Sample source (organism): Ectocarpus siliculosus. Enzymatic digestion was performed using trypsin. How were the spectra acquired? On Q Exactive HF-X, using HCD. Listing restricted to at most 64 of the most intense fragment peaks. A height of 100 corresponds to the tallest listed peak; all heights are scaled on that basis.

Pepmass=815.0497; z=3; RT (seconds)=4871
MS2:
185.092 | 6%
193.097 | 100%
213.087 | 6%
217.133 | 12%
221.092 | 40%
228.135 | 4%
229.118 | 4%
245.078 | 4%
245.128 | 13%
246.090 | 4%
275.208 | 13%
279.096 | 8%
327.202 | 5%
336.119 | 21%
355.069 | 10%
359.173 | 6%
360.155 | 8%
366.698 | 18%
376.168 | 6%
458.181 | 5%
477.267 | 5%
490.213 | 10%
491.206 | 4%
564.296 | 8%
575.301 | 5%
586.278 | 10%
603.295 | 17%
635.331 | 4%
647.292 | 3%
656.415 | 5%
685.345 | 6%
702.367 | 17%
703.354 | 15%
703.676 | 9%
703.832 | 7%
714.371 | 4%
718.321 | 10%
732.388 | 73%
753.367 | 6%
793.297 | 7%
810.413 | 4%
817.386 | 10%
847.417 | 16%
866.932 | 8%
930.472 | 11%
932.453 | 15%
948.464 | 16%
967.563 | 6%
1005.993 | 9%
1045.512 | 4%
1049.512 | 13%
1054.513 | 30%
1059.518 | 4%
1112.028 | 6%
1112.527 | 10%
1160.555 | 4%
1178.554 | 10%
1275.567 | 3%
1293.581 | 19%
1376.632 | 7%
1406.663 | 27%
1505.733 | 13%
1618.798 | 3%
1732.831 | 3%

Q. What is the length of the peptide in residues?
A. A total of 22 residues.

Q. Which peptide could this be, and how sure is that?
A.
1. GYDPFMNLVLDETTDPASSDKK, 99%

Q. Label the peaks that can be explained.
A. y2 = 275.208; y4 = 477.267; y5 = 564.296; y6 = 635.331; y7 = 732.388; y7^2 = 366.698; y8 = 847.417; y9 = 948.464; y10 = 1049.512; y11 = 1178.554; y12 = 1293.581; y12^2 = 647.292; y13 = 1406.663; y13^2 = 703.832; y14 = 1505.733; y14^2 = 753.367; y16^2 = 866.932; y17^2 = 932.453; y18^2 = 1005.993; y19^2 = 1054.513; y20^2 = 1112.028; b2 = 221.092; b3 = 336.119; y7-18 = 714.371; y12-18 = 1275.567; y19-18^2 = 1045.512; a2 = 193.097; internal-DP-28 = 185.092; internal-DP = 213.087; internal-PF-28 = 217.133; internal-NL = 228.135; internal-LD = 229.118; internal-DE = 245.078; internal-PF = 245.128; internal-MN = 246.090; internal-YD = 279.096; internal-NLV = 327.202; internal-MNL = 359.173; internal-DPF = 360.155; internal-PFM = 376.168; internal-PFMN = 490.213; internal-PFMNL = 603.295; internal-PFMNLV = 702.367; y20^2 iso1 = 1112.527

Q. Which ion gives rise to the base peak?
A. Peak at m/z 193.097, assigned a2: the first 2 residues (GY), charge 1+, minus CO.